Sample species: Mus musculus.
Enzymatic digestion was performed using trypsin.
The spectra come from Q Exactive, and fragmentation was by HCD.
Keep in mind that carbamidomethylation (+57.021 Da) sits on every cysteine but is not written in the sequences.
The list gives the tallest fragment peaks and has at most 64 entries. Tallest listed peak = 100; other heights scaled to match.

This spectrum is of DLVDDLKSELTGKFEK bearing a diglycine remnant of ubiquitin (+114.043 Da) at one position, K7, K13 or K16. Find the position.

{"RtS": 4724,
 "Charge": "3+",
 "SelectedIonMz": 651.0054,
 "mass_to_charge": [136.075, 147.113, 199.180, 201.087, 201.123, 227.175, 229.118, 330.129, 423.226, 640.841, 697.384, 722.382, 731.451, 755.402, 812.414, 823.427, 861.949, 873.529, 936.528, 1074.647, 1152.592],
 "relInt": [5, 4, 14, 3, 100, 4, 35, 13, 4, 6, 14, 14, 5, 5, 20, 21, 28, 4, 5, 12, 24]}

The site is K13, that is, DLVDDLKSELTGK[GG]FEK. y1 at 147.113 and y3 at 423.226: consistent with K13, not with K16. The evidence from y5 at 722.382, y6 at 823.427 and y9 at 1152.592 fits K13 and not K7.

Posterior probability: 99%
Fragment assignments:
* 147.113 = y1
* 201.123 = a2
* 229.118 = b2
* 330.129 = VDD internal
* 423.226 = y3
* 640.841 = y10++
* 697.384 = y11++
* 722.382 = y5
* 812.414 = y13++
* 823.427 = y6
* 861.949 = y14++
* 936.528 = y7
* 1152.592 = y9